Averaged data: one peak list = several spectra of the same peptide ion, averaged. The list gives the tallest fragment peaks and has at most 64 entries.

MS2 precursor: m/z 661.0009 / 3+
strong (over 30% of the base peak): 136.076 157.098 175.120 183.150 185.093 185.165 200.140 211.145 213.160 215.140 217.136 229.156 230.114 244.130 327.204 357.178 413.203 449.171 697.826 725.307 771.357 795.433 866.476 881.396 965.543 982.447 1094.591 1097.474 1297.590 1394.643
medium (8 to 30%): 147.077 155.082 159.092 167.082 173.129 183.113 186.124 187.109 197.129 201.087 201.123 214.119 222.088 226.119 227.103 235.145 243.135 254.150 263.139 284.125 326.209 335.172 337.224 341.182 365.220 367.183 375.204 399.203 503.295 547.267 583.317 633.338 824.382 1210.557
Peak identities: {"175.120": "y1 +R", "503.295": "y5", "725.307": "y6 +C[+119.0041]", "824.382": "y7 +V", "881.396": "y8 +G", "982.447": "y9 +T", "1097.474": "y10 +D", "1210.557": "y11 +I", "1297.590": "y12 +S", "1394.643": "y13 +P", "697.826": "y13 2+", "771.357": "y14 2+ +F", "213.160": "b2 +VL", "327.204": "b3 +N", "185.165": "a2", "230.114": "internal-AAS", "375.204": "internal-NIF", "413.203": "internal-PSID"}
Candidate peptides:
- VLNIFPSIDTGVC[+119.0041]AASVR (prob. 0.99)
Modifications: cysteinylation on C13 | Molecular formula: C85H141N23O27S2 | Calculated mass: 1979.9809 Da | Matched intensity: 33% | Protein's organism: Escherichia coli | Residues whose order the peaks leave open: V1-L2, A14-V17

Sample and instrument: The sample originates from Escherichia coli. Which fragmentation method? HCD.